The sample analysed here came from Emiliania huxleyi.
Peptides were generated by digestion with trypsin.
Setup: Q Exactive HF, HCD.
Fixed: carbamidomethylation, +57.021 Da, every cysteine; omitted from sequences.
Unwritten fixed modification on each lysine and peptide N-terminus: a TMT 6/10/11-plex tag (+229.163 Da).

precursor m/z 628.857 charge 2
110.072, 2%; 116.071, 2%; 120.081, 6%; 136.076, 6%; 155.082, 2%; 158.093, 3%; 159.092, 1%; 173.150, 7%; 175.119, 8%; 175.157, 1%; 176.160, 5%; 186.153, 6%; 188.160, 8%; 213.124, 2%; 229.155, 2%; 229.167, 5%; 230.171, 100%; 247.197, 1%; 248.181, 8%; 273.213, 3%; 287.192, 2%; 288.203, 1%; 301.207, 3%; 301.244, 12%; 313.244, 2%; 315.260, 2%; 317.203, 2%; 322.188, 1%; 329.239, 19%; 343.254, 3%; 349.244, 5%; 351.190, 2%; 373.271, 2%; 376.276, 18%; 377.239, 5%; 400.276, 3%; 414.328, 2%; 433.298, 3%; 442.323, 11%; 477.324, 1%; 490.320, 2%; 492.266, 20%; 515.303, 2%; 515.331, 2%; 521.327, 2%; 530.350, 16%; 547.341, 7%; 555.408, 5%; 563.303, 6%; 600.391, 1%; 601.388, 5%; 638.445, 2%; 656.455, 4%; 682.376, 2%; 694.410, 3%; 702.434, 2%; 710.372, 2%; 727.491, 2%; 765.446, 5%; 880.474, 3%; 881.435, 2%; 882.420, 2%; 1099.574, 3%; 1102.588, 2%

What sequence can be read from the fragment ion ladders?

The 2+ precursor at m/z 628.857 corresponds to a neutral mass of 1255.699 Da.

y ladder (C-terminus first), start = water + proton (19.018):
y1 376.276: +357.258 = K(+229.16)
y2 490.320: +114.044 = N
y3 547.341: +57.021 = G
y4 694.410: +147.069 = F
y5 765.446: +71.036 = A
y6 880.474: +115.028 = D
End of the y ladder to MH+: 376.23 = F with the terminal +229.16

b series (read from the N-terminus; start 1.007, a proton):
b1 377.239: +376.232 = F with the terminal +229.16
b2 492.266: +115.027 = D
b3 563.303: +71.037 = A
b4 710.372: +147.069 = F
b6 881.435: +171.063 = maybe G + N; order not shown
Gap from the last b ion to MH+ - H2O: 357.26 = K(+229.16)

FDAFGNK matches; calculated mass 1255.697 Da.

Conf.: 99%
Marked peaks: 120.081: imm. F, 230.171: tag ion, 349.244: a1, 376.276: y1, 377.239: b1, 490.320: y2, 492.266: b2, 547.341: y3, 563.303: b3, 682.376: a4, 694.410: y4, 710.372: b4, 765.446: y5, 880.474: y6, 881.435: b6
Likely also present: VILTAPGK, 2+, precursor 628.92. Ions: 433.298: y2, 442.323: b2, 530.350: y3, 555.408: b3, 601.388: y4, 656.455: b4, 702.434: y5, 727.491: b5